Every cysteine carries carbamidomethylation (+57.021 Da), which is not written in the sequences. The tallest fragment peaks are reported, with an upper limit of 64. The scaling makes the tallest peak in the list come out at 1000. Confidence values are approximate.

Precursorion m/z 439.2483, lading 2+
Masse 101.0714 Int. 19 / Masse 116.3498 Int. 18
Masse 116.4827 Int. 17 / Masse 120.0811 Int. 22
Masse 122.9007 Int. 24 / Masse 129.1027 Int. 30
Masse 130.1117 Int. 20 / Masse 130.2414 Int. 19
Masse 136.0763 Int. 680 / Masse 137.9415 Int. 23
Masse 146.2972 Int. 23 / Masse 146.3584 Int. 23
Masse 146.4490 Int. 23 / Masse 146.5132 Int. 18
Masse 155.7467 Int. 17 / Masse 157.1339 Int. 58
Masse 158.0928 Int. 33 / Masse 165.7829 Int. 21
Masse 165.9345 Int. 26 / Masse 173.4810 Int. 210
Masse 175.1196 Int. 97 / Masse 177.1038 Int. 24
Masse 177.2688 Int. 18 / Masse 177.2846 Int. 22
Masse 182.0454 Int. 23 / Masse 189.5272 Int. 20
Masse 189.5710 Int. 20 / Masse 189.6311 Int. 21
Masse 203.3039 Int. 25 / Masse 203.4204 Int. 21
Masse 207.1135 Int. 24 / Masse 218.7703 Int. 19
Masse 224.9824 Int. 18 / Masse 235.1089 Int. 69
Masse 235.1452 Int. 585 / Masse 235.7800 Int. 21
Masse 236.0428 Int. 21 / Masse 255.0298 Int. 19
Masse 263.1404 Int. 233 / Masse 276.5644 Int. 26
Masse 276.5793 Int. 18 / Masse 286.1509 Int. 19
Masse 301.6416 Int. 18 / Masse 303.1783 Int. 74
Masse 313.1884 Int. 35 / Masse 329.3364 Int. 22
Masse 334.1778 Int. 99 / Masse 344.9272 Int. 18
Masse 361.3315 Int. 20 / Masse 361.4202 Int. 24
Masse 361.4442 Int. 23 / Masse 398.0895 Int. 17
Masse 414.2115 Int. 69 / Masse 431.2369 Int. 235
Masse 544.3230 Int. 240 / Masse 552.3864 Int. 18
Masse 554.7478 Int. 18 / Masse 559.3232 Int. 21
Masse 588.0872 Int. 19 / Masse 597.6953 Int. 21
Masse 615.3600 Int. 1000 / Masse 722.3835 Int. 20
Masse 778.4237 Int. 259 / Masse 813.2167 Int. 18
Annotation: 101.0714: Imm-Q | 136.0763: Imm-Y | 158.0928: y1-NH3 | 175.1196: y1 | 207.1135: int YA-CO | 235.1089: int YA | 235.1452: a2 | 263.1404: b2 | 286.1509: y3-NH3 | 303.1783: y3 | 313.1884: int AIQ | 334.1778: b3 | 414.2115: y4-NH3 | 431.2369: y4 | 544.3230: y5 | 615.3600: y6 | 778.4237: y7
Best match: VYAIQAGR (confident)
Chemical formula: C39H64N12O11
Precursor neutral mass: 876.482 Da
Order taken from the database: A6-G7

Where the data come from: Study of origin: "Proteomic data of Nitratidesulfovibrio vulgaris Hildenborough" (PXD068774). The sample comes from Nitratidesulfovibrio vulgaris str. Hildenborough. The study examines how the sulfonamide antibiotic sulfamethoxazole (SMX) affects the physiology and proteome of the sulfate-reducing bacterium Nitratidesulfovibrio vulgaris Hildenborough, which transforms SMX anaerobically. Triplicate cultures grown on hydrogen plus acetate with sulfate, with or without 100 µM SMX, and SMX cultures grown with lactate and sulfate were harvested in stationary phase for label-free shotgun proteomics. Cell pellets freeze-thaw lysed, deoxycholate, DTT/IAA, in-solution trypsin digestion, BSA spike, C18 ziptip desalting; nanoLC C18 120-min gradient, Orbitrap Fusion positive mode, CID MS2 in ion trap, label-free. Sample conditions: strain: Hildenborough DSM 644; material: whole cell pellet; treatment: no sulfamethoxazole; dose: 0 µM; medium: hydrogen, acetate, sulfate; time: day 31, late stationary phase; extract: tryptic digest of crude extract. Digestion: trypsin. Acquisition: HCD on Orbitrap Fusion.